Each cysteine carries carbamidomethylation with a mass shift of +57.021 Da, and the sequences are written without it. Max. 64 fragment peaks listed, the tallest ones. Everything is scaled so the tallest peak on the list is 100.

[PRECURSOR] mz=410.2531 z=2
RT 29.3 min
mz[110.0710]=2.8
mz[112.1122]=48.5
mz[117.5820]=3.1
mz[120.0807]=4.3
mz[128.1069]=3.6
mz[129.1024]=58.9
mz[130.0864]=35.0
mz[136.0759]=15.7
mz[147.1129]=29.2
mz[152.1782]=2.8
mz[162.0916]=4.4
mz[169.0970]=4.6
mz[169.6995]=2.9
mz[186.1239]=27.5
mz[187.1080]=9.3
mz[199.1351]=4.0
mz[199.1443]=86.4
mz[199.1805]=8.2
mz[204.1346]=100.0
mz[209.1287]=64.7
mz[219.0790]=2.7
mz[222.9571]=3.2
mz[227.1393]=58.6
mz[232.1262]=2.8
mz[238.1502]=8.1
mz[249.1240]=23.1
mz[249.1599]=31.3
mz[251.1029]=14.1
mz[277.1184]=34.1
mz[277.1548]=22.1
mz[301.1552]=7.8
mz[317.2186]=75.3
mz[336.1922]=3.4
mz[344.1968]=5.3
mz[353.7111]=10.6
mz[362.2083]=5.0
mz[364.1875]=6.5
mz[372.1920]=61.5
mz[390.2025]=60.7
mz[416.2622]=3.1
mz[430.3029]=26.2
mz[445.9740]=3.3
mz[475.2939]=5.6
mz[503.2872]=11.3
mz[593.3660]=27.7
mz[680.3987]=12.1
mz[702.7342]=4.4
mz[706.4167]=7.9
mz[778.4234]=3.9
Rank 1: (+26.02)-ISYIIGK (confidence 45%); or (+26.02)-LSYIIGK (confidence 45%)
What each peak is for the leading candidate:
204.1346,y(2)
199.1443,a(2)
317.2186,y(3)
209.1287,b(2)-H2O
372.1920,b(3)-H2O
390.2025,b(3)
129.1024,y(1)-H2O
227.1393,b(2)
112.1122,a(1)
130.0864,y(1)-NH3
249.1599,internal YI-CO
147.1129,y(1)
593.3660,y(5)
186.1239,y(2)-H2O
430.3029,y(4)
277.1548,internal YI
136.0759,immonium Y
251.1029,internal SY
680.3987,y(6)
503.2872,b(4)
187.1080,y(2)-NH3
364.1875,internal SYI
475.2939,a(4)
362.2083,a(3)

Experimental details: Organism: Homo sapiens. The study asks how silencing of the surface molecule CD99 changes the proteome of Ewing sarcoma cells and their extracellular vesicles. Stable CD99-silenced (shRNA) and scrambled-control TC-71 cells were compared by label-free proteomics. This deposit holds the vesicle runs: two variants, each with two biological replicates injected twice. Vesicles precipitated from 24 h conditioned medium (vesicle-depleted serum) with ExoQuick-TC, desalted, RIPA lysis, acetone precipitation, reduction/alkylation, trypsin digestion; C18 UHPLC, Q Exactive Plus, positive mode, data-dependent top 10 HCD, label-free MaxQuant quantification. Sample details: strain: TC-71; material: extracellular vesicles from cell culture medium; health: Ewing sarcoma; medium: IMDM with 10% vesicle-depleted fetal bovine serum; time: 24 h conditioning; extract: RIPA lysate, tryptic digest. Digest: trypsin.